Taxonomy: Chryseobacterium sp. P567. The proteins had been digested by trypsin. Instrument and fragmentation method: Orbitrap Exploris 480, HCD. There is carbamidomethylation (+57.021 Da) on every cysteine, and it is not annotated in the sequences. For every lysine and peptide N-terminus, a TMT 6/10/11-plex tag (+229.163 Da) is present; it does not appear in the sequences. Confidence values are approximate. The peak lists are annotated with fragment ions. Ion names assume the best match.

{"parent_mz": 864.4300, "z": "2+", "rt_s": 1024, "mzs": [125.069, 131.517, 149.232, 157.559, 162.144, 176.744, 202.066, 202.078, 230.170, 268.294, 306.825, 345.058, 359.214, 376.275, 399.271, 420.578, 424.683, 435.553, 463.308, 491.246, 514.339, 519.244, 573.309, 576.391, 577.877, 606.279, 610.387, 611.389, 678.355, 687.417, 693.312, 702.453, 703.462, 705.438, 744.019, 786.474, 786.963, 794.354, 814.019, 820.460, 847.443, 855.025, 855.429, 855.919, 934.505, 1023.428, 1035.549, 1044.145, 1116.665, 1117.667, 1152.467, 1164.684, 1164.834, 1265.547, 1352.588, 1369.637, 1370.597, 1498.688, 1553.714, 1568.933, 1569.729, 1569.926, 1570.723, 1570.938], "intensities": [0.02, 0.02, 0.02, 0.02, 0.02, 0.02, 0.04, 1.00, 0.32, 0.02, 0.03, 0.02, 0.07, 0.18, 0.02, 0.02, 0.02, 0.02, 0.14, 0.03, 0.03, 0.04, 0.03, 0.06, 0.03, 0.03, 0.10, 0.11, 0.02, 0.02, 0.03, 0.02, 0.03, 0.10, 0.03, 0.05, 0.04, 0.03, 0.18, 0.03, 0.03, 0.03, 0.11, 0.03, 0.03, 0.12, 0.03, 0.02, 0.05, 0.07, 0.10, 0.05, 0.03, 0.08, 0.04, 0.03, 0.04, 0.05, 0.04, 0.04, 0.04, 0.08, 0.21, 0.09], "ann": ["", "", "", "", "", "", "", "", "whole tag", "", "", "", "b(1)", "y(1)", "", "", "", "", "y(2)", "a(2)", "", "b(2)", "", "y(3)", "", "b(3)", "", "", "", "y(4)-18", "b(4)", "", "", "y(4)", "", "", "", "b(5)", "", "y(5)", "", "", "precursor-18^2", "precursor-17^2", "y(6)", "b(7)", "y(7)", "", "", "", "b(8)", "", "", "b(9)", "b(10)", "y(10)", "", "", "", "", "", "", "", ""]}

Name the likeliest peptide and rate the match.
ECSSTNDEISK
Conf.: very high

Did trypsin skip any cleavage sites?
Zero missed sites.

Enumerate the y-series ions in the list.
y1, y2, y3, y4, y5, y6, y7 and y10.

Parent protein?
Biotin--[acetyl-CoA-carboxylase] ligase (EG352_16240, A0A1Z3W6V3, Chryseobacterium indologenes), residues 9 to 19 (other genes whose proteins hold it: 4).

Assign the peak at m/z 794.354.
That's b(5) at m/z 794.354, in other words the first 5 residues (ECSST), charge 1+.